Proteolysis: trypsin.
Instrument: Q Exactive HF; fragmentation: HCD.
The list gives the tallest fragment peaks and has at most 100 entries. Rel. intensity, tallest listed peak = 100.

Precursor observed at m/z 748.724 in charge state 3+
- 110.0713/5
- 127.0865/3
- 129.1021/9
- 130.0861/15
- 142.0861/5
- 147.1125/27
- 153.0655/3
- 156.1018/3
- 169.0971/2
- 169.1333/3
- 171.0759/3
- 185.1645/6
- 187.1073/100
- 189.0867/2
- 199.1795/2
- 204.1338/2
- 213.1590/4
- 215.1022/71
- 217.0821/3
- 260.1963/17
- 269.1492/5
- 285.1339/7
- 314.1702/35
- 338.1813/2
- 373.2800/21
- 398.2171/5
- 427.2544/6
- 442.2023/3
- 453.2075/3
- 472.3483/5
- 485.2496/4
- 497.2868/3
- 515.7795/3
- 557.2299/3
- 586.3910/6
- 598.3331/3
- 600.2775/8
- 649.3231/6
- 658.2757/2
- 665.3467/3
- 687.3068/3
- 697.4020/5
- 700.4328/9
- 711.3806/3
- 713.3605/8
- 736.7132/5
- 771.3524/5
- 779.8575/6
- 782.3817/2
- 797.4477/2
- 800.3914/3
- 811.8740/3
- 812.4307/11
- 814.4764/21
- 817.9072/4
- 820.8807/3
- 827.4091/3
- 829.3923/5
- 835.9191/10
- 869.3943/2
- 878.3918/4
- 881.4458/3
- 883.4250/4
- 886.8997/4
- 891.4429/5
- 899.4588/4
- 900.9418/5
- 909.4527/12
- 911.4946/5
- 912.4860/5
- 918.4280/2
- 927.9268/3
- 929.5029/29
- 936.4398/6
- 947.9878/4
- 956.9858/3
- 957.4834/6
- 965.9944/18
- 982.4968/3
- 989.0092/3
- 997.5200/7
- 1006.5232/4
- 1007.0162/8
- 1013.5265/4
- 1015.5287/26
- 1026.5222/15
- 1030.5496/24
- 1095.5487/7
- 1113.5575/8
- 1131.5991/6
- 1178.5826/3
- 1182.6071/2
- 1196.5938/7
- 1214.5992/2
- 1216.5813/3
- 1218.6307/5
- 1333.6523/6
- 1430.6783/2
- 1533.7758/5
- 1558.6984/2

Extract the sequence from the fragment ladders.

The precursor at m/z 748.724 with charge 3+ has a neutral mass of 2243.150 Da.

y series | from C-terminus | start H2O + H+ (19.018):
y1 147.1125: +128.0947 = K
y2 260.1963: +113.0838 = L/I
y3 373.2800: +113.0837 = L/I
y4 472.3483: +99.0683 = V
y5 586.3910: +114.0427 = N
y6 700.4328: +114.0418 = N
y7 814.4764: +114.0436 = N
y8 929.5029: +115.0265 = D
y9 1030.5496: +101.0467 = T
y10 1131.5991: +101.0495 = T
y11 1218.6307: +87.0316 = S
y12 1333.6523: +115.0216 = D
y? 1533.7758: +200.1235 = a gap that may be L/I + S, or T + V (this step gives no order)
From the final y ion to the whole peptide (MH+): 710.38 = an unread stretch

Stepping through the b ions from the N-terminus, beginning from a proton (1.007):
b2 215.1022: +214.0949 = a gap that may be D + V (this step gives no order)
b3 314.1702: +99.0680 = V
b4 427.2544: +113.0842 = L/I
b6 711.3806: +284.1262 = a gap that may be F + H (this step gives no order)
b? 911.4946: +200.1140 = a gap that may be L/I + S, or T + V (this step gives no order)
b? 1026.5222: +115.0276 = D
b? 1113.5575: +87.0353 = S
b? 1214.5992: +101.0417 = T
b? 1430.6783: +216.0791 = a gap that may be C + L/I, or D + T, or E + S (this step gives no order)

Partial sequence: {214.0949}VL{284.1262}{200.1140}DSTTDNNNVLLK. Mass does not tell L from I, so L stands for either.

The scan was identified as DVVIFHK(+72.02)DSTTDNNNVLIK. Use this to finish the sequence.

214.0949 Da is DV, whose residues add up to 214.095.
284.1262 Da is FH, whose residues add up to 284.127.
200.1140 Da is K(+72.02), whose residues add up to 200.116.
Total: 2243.143 Da calculated, 2243.150 Da from the precursor.

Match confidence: 90%
What each peak is: {"imm H": 110.07, "y1-H2O": 129.10, "y1-NH3": 130.09, "y1": 147.11, "ST-H2O internal": 171.08, "VI-CO internal": 185.16, "a2": 187.11, "ST internal": 189.09, "VI internal": 213.16, "b2": 215.10, "TD internal": 217.08, "y2": 260.20, "FH internal": 285.13, "b3": 314.17, "HK(+72.02) internal": 338.18, "y3": 373.28, "IFH internal": 398.22, "b4": 427.25, "NNNV internal": 442.20, "HK(+72.02)D internal": 453.21, "y4": 472.35, "FHK(+72.02) internal": 485.25, "VIFH internal": 497.29, "y9++": 515.78, "y5": 586.39, "IFHK(+72.02) internal": 598.33, "FHK(+72.02)D internal": 600.28, "b11-H2O++": 649.32, "y6": 700.43, "b6": 711.38, "y7-NH3": 797.45, "y7": 814.48, "b14-H2O++": 820.88, "y14-NH3++": 827.41, "y14++": 835.92, "b15-NH3++": 878.39, "b15++": 886.90, "y15-NH3++": 900.94, "y15++": 909.45, "b7": 911.49, "b16-NH3++": 927.93, "y8": 929.50, "b16++": 936.44, "y16-H2O++": 956.99, "y16-NH3++": 957.48, "y16++": 965.99, "y17-H2O++": 1006.52, "y17-NH3++": 1007.02, "y9-NH3": 1013.53, "y17++": 1015.53, "b8": 1026.52, "y9": 1030.55, "b9-H2O": 1095.55, "b9": 1113.56, "y10": 1131.60, "b10-H2O": 1196.59, "b10": 1214.60, "y11": 1218.63, "y12": 1333.65, "b12": 1430.68, "y13": 1533.78}